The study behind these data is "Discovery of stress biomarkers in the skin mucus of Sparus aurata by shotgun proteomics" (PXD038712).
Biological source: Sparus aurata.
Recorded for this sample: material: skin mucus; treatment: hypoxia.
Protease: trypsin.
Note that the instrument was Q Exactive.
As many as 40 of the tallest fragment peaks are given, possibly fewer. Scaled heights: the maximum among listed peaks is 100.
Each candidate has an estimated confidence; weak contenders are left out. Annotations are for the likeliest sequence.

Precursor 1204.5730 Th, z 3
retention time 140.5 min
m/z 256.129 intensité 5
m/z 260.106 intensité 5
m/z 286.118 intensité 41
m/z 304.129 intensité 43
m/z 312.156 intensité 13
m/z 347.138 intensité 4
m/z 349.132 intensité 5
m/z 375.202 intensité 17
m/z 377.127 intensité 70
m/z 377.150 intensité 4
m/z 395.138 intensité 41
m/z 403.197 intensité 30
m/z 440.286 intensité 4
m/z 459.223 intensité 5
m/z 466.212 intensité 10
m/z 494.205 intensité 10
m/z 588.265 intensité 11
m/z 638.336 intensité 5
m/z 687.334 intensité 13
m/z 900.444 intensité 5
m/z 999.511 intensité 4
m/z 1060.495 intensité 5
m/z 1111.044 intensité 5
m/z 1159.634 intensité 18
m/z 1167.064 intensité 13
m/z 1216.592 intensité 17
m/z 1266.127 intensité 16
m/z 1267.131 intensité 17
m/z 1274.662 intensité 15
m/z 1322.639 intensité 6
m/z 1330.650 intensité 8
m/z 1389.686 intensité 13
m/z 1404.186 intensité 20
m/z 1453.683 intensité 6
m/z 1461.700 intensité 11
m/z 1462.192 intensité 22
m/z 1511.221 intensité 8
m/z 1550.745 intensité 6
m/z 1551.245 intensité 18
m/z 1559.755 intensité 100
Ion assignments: y10 1159.634; y11 +D 1274.662; y12 +D 1389.686; y19^2 1060.495; y21^2 +NV 1167.064; y22^2 +V 1216.592; y23^2 +V 1266.127; y24^2 +E 1330.650; y25^2 +F 1404.186; y26^2 +D 1461.700; y27^2 +V 1511.221; y28^2 +P 1559.755; b3 +FSC(+57.02) 395.138; b4 +V 494.205; y28-H2O^2 1550.745; y28-NH3^2 1551.245; b3-H2O 377.127; a4 466.212; int C(+57.02)V 260.106; int PVD 312.156; int SC(+57.02)V 347.138; int PVDF 459.223; int PVDFE 588.265; int PVDFEV 687.334; y26^2 iso1 1462.192
Candidate peptides:
- FSC(+57.02)VPVDFEVVNVNSALETDDDMNNAITAIRR | probable, 90%
Molecular formula: C153H243N43O54S2 | Monoisotopic mass: 3610.7032 Da | Explained intensity: 71% | Bond coverage: 13 of 31 | From protein: Isocitrate dehydrogenase [NAD] subunit, mitochondrial (IDH3G, A0A671XPW1) | Species: Sparus aurata | Neutral mass: 3610.697 Da | Order taken from the database: F1-C3, N12-V13, N14-D20, M23-R32